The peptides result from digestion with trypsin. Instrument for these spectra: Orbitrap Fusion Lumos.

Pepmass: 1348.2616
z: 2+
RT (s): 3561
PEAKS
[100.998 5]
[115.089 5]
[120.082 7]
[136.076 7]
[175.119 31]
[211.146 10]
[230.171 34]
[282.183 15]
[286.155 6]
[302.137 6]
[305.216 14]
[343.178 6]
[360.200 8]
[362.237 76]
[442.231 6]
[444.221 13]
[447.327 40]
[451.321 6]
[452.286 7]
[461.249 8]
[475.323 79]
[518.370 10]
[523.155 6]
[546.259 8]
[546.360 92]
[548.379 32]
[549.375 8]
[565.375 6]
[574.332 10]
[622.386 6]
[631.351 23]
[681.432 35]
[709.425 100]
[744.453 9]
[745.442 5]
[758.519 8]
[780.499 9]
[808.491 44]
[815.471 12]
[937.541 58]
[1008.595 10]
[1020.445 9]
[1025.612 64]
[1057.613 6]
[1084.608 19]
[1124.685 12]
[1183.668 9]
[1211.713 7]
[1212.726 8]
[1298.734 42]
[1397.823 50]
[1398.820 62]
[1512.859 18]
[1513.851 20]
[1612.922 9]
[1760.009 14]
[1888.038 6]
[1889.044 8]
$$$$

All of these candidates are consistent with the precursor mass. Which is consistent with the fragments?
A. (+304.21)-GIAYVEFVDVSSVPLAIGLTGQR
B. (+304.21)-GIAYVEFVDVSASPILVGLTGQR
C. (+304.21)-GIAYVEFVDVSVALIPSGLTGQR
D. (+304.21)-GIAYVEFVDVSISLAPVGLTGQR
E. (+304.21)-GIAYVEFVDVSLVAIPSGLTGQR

A = (+304.21)-GIAYVEFVDVSSVPLAIGLTGQR. Count the b and y ions that match: 21 for A, 18 for B, 18 for C, 18 for D and 18 for E.

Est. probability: 0.99
What each peak is: 120.08 [F immonium] | 136.08 [Y immonium] | 175.12 [y1] | 211.15 [internal PL] | 282.18 [internal PLA] | 286.16 [y2-NH3] | 302.14 [internal DVS] | 305.22 [tag ion] | 343.18 [y3-NH3] | 360.20 [y3] | 362.24 [b1] | 444.22 [y4-NH3] | 447.33 [a2] | 452.29 [internal PLAIG] | 461.25 [y4] | 475.32 [b2] | 518.37 [a3] | 546.36 [b3] | 565.38 [internal PLAIGL] | 574.33 [y5] | 631.35 [y6] | 681.43 [a4] | 709.43 [b4] | 780.50 [a5] | 808.49 [b5] | 815.47 [y8] | 937.54 [b6] | 1008.60 [y10-NH3] | 1025.61 [y10] | 1084.61 [b7] | 1124.69 [y11] | 1183.67 [b8] | 1211.71 [y12] | 1212.73 [y12 iso1] | 1298.73 [y13] | 1397.82 [y14] | 1398.82 [y14 iso1] | 1512.86 [y15] | 1513.85 [y15 iso1] | 1888.04 [y18] | 1889.04 [y18 iso1]